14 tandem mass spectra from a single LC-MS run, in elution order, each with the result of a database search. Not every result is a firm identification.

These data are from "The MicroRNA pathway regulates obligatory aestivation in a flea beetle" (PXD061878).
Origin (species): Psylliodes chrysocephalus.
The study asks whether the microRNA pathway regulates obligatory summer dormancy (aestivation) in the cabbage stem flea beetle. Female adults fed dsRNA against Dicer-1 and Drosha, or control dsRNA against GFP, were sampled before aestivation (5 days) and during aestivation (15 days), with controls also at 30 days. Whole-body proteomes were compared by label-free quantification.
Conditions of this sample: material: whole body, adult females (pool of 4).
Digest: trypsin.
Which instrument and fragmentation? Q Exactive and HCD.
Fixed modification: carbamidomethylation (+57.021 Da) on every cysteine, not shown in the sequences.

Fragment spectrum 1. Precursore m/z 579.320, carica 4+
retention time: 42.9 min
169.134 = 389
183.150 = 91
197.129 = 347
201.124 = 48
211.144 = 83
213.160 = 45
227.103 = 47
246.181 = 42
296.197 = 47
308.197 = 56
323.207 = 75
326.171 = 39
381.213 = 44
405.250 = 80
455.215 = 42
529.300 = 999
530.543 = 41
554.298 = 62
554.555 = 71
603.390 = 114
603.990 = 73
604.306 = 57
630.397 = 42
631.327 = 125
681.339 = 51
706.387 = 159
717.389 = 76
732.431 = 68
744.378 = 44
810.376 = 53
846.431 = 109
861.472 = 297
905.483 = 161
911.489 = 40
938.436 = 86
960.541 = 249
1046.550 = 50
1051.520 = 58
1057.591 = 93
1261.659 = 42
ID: VPPPLPPKPEPLIQEYHSFK via the M+1 peak
Confidence in the match: 0.90
Mods: none
Explained intensity: 40%
From protein: Ig-like domain-containing protein (PSYICH_LOCUS13317, A0A9P0D3B4)
Location: 2598-2617
Neutral mass: 2313.251 Da (M+1 peak)
Peak assignments:
169.134: a2
197.129: b2
905.483: y15(2+)
706.387: y18(3+)
631.327: y10(2+)
938.436: y7
405.250: b8-17(2+)
323.207: internal PPK
603.990: y15(3+)
1051.520: y8
308.197: internal PPL
810.376: y6
681.339: y5
381.213: y3
744.378: y12(2+)
1261.659: y10
630.397: internal PPLPPK

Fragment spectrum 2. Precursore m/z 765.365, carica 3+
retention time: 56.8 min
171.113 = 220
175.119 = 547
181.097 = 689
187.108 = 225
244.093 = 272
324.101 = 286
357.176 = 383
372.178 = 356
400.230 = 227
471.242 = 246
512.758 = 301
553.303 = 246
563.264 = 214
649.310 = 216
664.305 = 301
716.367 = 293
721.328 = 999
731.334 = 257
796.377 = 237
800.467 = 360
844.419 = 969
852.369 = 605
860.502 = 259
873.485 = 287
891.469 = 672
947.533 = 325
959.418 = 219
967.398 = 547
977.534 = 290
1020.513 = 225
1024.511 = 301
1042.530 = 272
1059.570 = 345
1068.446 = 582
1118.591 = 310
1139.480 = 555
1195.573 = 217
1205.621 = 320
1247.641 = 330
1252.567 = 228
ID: IPS(+27.99)AVGYQPTLATDMGTMQER
Confidence in the match: 0.70
Other possibilities: (+27.99)-IPSAVGYQPTLATDMGTMQER (0.10)
Localization is not certain.
Neutral mass: 2293.073 Da
Peak assignments for the leading candidate:
721.328: y6
844.419: b8
852.369: y7
1068.446: y9
1139.480: y10
175.119: y1
967.398: y8
664.305: y5
1024.511: b10-18
716.367: b7
1042.530: b10
553.303: b6
1252.567: y11
171.113: internal AV
563.264: y4

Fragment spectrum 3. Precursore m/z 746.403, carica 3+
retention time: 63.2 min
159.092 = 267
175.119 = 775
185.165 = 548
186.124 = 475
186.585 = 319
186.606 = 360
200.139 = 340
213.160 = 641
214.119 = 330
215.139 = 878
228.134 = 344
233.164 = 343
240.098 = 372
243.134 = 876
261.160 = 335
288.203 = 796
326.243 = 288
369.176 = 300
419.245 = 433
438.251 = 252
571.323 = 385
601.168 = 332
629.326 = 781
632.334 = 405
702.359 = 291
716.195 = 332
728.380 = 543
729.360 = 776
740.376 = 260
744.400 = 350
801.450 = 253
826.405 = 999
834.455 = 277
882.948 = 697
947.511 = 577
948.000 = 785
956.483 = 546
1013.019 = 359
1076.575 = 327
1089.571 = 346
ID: VLLFLGDSVTTD(-18.01)HISPAGSIGR
Confidence in the match: 0.20
Other possibilities: VLLFLGDSVTT(-18.01)DHISPAGSIGR (0.10); VLLFLGDSVT(-18.01)TDHISPAGSIGR (0.10)
Localization is not certain.
Neutral mass: 2236.187 Da
Peak assignments for the leading candidate:
826.405: y17(2+)
175.119: y1
882.948: y18(2+)
213.160: b2
185.165: a2
956.483: y19(2+)
1013.019: y20(2+)
744.400: y8
326.243: b3
740.376: y15(2+)

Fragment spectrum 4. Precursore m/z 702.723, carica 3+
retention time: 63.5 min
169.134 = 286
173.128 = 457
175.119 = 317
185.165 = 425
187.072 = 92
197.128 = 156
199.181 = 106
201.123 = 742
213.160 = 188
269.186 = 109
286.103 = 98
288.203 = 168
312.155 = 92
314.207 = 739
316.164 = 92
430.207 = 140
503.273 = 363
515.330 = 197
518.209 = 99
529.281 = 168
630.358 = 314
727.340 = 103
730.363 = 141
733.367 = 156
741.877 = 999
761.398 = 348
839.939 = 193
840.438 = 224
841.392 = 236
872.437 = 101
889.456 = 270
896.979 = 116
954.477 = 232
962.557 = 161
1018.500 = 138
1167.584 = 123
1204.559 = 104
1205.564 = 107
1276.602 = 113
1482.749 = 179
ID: SLILPVPAFNVINGGSHAGNK via the M+1 peak
Confidence in the match: 0.90
Mods: none
Explained intensity: 61%
From protein: Enolase (PSYICH_LOCUS1962, A0A9P0CL10)
Location: 153-173
Neutral mass: 2105.147 Da (M+1 peak)
Peak assignments:
741.877: y15(2+)
201.123: b2
314.207: b3
173.128: a2
185.165: internal VI-28
169.134: internal PV-28
841.392: y9
954.477: y10
840.438: y17(2+) isotope
839.939: y17(2+)
213.160: internal VI
1482.749: y15
529.281: internal PAFNV
197.128: internal PV
733.367: y15-17(2+)
430.207: internal PAFN
1167.584: y12
316.164: internal PAF

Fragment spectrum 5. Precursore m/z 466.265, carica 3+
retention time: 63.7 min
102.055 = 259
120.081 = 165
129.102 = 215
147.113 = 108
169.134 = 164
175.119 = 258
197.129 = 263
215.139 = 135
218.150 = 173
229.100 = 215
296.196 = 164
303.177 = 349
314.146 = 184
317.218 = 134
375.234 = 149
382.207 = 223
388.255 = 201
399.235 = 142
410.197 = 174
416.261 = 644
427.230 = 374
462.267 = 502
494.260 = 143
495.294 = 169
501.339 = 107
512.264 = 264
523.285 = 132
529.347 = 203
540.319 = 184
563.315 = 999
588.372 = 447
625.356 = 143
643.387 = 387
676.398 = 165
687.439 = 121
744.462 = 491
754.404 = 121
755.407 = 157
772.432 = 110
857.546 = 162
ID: PVVSELENLLQR
Confidence in the match: 0.90
Mods: none
Explained intensity: 36%
Neutral mass: 1395.773 Da
Peak assignments:
416.261: y3
643.387: y5
303.177: y2
197.129: b2
102.055: Imm-E
175.119: y1
529.347: y4
169.134: a2
296.196: b3
755.407: y6-17
625.356: b6
494.260: b5-18
399.235: y3-17
754.404: b7
772.432: y6

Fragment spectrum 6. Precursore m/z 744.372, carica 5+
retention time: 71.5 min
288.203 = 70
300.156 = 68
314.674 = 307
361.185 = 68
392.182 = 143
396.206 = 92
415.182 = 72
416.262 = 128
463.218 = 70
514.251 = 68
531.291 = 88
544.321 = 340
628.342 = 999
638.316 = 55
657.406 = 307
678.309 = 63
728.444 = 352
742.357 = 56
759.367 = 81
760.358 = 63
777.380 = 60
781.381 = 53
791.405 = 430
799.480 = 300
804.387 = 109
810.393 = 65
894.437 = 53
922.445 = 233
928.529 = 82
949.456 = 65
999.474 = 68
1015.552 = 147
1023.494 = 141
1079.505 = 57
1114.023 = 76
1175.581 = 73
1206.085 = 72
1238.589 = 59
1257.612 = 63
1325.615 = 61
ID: LADDVDLEQIAAETHGHVGADLASLCSEAALQQIR via the M+1 peak
Confidence in the match: 0.99
Mods: only the fixed ones
Explained intensity: 42%
From protein: vesicle-fusing ATPase (PSYICH_LOCUS3074, A0A9P0G9Y4)
Location: 388-422
Neutral mass: 3716.824 Da (M+1 peak)
Peak assignments:
728.444: y6
544.321: y4
657.406: y5
799.480: y7
1015.552: y9
416.262: y3
928.529: y8
1175.581: y10
415.182: b4
1206.085: b24-18(2+)
288.203: y2
300.156: b3
999.474: b9
514.251: b5
810.393: b24(3+)
949.456: b18-17(2+)
1079.505: b21(2+)
742.357: b7
781.381: b23(3+)

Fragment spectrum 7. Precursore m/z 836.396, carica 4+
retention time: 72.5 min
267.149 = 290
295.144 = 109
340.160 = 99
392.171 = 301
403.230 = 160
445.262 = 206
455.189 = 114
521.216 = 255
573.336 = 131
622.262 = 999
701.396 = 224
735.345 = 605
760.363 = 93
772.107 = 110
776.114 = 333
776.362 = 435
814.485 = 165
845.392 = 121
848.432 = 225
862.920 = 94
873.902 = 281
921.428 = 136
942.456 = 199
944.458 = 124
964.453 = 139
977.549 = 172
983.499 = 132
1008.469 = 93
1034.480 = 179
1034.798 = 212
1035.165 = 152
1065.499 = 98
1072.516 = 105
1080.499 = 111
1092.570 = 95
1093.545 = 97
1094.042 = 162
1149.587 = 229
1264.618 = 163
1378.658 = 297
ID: AGLPNQDLEFVQFHPTGIYGAGCLITEGCR plus a sodium ion in place of a proton (+21.982 Da), site not determined
Confidence in the match: 0.40
Neutral mass: 3341.555 Da
Peak assignments:
622.262: y5
735.345: y6
776.362: y27(4+) isotope
776.114: y27(4+)
392.171: y3
521.216: y4
848.432: y7
1034.480: y27(3+)
921.428: y24(3+)
340.160: internal PNQ
1065.499: y9
862.920: y16(2+)
1008.469: y8

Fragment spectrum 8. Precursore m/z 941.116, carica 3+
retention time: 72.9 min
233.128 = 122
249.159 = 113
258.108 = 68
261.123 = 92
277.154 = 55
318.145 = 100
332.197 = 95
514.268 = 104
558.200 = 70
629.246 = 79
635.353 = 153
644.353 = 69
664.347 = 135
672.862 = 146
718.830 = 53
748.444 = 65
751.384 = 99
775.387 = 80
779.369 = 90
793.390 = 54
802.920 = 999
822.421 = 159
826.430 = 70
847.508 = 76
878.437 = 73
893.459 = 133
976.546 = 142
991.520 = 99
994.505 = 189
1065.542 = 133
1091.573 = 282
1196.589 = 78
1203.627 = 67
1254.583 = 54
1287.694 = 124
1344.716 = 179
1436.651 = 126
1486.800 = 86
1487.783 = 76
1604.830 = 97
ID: EKLCYVALDFEQEMATAASSTSLEK
Confidence in the match: 0.85
Mods: only the fixed ones
Explained intensity: 24%
Neutral mass: 2820.326 Da
Peak assignments:
994.505: y10
822.421: y8
664.347: y6
893.459: y9
1065.542: y11
1436.651: y14-17
751.384: y7
775.387: b6-18
1196.589: y12
793.390: b6
718.830: y14-17(2+)

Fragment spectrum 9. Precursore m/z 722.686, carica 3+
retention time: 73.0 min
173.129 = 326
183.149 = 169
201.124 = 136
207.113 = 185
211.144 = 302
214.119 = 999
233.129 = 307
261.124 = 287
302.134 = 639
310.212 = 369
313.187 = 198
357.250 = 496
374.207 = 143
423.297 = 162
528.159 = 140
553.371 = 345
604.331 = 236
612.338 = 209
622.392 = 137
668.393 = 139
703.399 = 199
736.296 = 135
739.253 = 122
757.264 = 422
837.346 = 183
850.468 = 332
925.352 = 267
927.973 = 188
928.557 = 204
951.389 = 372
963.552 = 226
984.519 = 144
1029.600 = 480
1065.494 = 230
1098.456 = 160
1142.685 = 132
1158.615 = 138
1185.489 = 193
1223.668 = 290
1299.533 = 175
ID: VNVPLVLMNSFNTDEDTEK via the M+1 peak
Confidence in the match: 0.99
Mods: none
Explained intensity: 35%
From protein: UTP--glucose-1-phosphate uridylyltransferase (PSYICH_LOCUS2641, A0A9P0CL36)
Location: 160-178
Neutral mass: 2165.036 Da (M+1 peak)
Peak assignments:
214.119: b2
302.134: y5-18(2+)
951.389: y8
310.212: internal VPL
313.187: b3
1185.489: y10
837.346: y7
1299.533: y11
423.297: internal PLVL
1098.456: y9
622.392: b6
736.296: y6

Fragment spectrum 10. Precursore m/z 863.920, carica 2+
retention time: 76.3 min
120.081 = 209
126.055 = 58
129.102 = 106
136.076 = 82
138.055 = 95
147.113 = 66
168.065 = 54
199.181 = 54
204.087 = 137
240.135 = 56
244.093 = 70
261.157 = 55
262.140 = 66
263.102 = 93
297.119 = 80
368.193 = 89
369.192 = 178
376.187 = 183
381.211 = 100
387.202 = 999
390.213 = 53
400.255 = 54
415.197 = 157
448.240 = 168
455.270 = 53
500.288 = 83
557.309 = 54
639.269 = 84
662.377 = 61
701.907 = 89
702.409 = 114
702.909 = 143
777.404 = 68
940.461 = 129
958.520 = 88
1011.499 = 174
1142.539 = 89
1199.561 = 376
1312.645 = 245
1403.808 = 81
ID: FD(-18.01)GILGMAYDTISVDK
Confidence in the match: 0.50
Neutral mass: 1725.825 Da
Peak assignments:
387.202: a4
1199.561: y11
1312.645: y12
120.081: Imm-F
1011.499: y9
448.240: y4
415.197: b4
940.461: y8
129.102: y1-18
381.211: internal D(-18.01)GIL
1142.539: y10
136.076: Imm-Y
777.404: y7
147.113: y1
262.140: y2
662.377: y6

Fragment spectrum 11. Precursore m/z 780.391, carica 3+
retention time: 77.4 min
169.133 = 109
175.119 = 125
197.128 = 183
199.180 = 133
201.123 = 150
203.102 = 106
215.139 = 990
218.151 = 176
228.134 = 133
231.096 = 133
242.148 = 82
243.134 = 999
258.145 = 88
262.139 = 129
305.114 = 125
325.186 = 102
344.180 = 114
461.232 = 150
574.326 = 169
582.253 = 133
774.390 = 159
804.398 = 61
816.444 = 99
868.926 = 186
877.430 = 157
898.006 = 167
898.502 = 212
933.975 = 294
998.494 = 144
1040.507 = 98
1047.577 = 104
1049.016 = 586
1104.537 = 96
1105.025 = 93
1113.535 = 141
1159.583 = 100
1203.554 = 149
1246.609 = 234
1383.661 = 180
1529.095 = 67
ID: LETELQT(+27.99)LHSDLDELLNEAK
Confidence in the match: 0.85
Mods: formylation on T7
Explained intensity: 76%
From protein: Myosin heavy chain, muscle (PSYICH_LOCUS1747, A0A9P0CBR1)
Location: 1727-1746
Neutral mass: 2338.151 Da
Peak assignments:
243.134: b2
215.139: a2
1049.016: y18(2+)
933.975: y16(2+)
1246.609: y11
868.926: y15-17(2+)
1383.661: y12
218.151: y2
574.326: y5
774.390: precursor-18(3+)
877.430: y15(2+)
461.232: y4
201.123: y2-17
998.494: y17(2+)
1113.535: y19(2+)
231.096: internal ET
228.134: internal LN
344.180: b3
203.102: internal ET-28
1159.583: y10
816.444: y7
1040.507: y18-17(2+)
1104.537: y19-18(2+)
1105.025: y19-17(2+)
242.148: internal LQ
804.398: y14-18(2+)

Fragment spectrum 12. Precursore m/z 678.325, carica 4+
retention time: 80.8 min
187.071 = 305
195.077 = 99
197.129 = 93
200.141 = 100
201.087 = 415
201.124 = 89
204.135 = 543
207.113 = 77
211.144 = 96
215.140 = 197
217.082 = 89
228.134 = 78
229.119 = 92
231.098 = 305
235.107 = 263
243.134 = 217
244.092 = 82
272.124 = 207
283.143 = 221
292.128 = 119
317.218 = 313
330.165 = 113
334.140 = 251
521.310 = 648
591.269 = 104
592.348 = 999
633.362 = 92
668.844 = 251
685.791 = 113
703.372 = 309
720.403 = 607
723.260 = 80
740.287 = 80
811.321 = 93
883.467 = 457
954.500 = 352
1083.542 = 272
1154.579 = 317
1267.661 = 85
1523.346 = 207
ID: GEFYNEASNMQVAIAEAYQAGFLGK via the M+2 peak
Confidence in the match: 0.98
Mods: none
Explained intensity: 75%
From protein: NADH dehydrogenase [ubiquinone] flavoprotein 1, mitochondrial (PSYICH_LOCUS5949, A0A9P0GCY7)
Location: 175-199
Neutral mass: 2709.271 Da (M+2 peak)
Peak assignments:
592.348: y6
521.310: y5
720.403: y7
204.135: y2
883.467: y8
201.087: internal EA
954.500: y9
1154.579: y11
317.218: y3
703.372: y7-17
187.071: b2
1083.542: y10
235.107: internal AY
334.140: b3
272.124: internal AEA
292.128: internal YQ
200.141: internal QV-28
811.321: b7
1267.661: y12
244.092: internal NE
740.287: b6
723.260: b6-17
228.134: internal QV
207.113: internal AY-28

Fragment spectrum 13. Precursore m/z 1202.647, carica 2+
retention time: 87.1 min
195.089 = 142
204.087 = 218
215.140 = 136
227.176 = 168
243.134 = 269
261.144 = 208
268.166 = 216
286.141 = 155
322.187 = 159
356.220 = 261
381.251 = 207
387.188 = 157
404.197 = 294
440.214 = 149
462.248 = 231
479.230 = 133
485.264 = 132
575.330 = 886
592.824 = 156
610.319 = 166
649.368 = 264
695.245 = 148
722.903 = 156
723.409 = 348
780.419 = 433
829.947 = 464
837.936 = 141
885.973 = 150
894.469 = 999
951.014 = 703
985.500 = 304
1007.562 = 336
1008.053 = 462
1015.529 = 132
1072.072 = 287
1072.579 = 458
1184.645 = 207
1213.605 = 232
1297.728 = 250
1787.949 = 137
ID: GHPGIIPPNSTLIFDVELLEIE via the M+1 peak
Confidence in the match: 0.99
Mods: none
Explained intensity: 76%
From protein: peptidylprolyl isomerase (PSYICH_LOCUS14535, A0A9P0DBT2)
Location: 87-108
Neutral mass: 2403.279 Da (M+1 peak)
Peak assignments:
894.469: b17(2+)
575.330: b6
951.014: b18(2+)
829.947: b16(2+)
1072.579: b20(2+) isotope
780.419: b15(2+)
723.409: b14(2+) isotope
1007.562: b19(2+)
1072.072: b20(2+)
243.134: y2-18
649.368: b13(2+)
356.220: internal ELL
1297.728: b13
462.248: b5
268.166: internal PGI
261.144: y2
381.251: internal PGII
1184.645: b12
227.176: internal II
610.319: internal PPNSTL
592.824: b12(2+)
722.903: b14(2+)
885.973: b17-17(2+)
195.089: b2
1787.949: b17
215.140: internal TL
485.264: y4-18

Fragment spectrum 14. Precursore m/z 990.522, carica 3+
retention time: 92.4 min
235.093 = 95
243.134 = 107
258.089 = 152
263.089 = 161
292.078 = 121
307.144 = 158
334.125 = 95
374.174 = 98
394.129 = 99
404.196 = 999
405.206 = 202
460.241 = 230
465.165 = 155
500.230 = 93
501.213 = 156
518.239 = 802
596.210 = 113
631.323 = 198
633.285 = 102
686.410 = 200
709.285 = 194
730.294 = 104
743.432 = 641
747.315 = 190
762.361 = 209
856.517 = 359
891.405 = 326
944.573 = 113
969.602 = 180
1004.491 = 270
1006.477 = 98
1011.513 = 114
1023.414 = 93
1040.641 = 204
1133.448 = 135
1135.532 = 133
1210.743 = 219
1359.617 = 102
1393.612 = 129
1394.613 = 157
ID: CMLENVGDVDLLVNNAGLAILGPLTEVK via the M+2 peak
Confidence in the match: 0.60
Other possibilities: CMLENVGDVDLLVNN(+0.98)AGLAILGPLTEVK via the M+1 peak (0.15); CMLENVGDVDLLVN(+0.98)NAGLAILGPLTEVK via the M+1 peak (0.15)
The 1 Da shift has two readings: isotope or deamidation.
From protein: Ketoreductase domain-containing protein (PSYICH_LOCUS8297, A0A9P0CQE6)
Location: 69-96
Neutral mass: 2968.544 Da (M+2 peak)
Peak assignments for the leading candidate:
743.432: y7
856.517: y8
1210.743: y12
1040.641: y10
686.410: y6
747.315: b6
969.602: y9
1133.448: b10
292.078: b2
730.294: b6-17
1359.617: b12
374.174: internal MLE